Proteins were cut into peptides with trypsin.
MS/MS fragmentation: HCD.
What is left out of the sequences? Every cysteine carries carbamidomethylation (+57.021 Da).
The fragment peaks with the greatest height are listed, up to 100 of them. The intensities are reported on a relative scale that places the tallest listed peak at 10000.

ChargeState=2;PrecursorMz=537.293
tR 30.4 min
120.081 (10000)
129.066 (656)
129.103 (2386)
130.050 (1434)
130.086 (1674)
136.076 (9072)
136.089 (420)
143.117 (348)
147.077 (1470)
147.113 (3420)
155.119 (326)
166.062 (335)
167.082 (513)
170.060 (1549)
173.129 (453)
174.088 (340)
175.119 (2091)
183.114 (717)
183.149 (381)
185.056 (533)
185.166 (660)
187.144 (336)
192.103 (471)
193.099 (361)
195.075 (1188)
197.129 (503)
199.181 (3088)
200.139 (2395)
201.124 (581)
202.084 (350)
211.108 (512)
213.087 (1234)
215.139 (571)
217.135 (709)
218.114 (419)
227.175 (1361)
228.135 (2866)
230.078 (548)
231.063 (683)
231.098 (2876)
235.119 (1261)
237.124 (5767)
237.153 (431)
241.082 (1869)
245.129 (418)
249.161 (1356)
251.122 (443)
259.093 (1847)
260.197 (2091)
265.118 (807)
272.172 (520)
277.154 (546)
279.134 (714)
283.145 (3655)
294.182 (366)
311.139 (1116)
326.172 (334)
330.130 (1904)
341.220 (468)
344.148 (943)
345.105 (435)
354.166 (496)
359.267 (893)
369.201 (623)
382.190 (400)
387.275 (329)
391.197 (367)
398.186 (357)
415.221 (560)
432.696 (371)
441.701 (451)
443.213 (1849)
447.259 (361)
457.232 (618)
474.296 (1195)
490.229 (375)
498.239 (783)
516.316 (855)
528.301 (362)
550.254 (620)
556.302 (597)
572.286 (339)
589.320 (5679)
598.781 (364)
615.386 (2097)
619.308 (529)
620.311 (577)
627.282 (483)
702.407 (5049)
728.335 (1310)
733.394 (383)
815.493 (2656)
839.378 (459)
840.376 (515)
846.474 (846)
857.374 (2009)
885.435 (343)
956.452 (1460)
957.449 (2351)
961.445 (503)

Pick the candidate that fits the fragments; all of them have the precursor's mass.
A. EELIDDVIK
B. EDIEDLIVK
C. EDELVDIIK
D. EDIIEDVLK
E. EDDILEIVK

Option: A; peptide: EELIDDVIK. Matched b and y ions per candidate: 8 for A, 2 for B, 2 for C, 4 for D and 2 for E.

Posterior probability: 99%
Ions assigned:
y1-H2O	129.103
y1-NH3	130.086
y1	147.113
a2	231.098
b2-H2O	241.082
b2	259.093
y2	260.197
int. DDV	330.130
int. IDD	344.148
b3-H2O	354.166
y3	359.267
int. IDDV	443.213
int. LIDD	457.232
y4	474.296
y5	589.320
y6	702.407
y7	815.493
Probably co-isolated: FYINIVETEEGHR [z=3] - y1 175.119, b2 311.139, y3 369.201, y4 498.239, y5 627.282, y6 728.335, y7 857.374, y8 956.452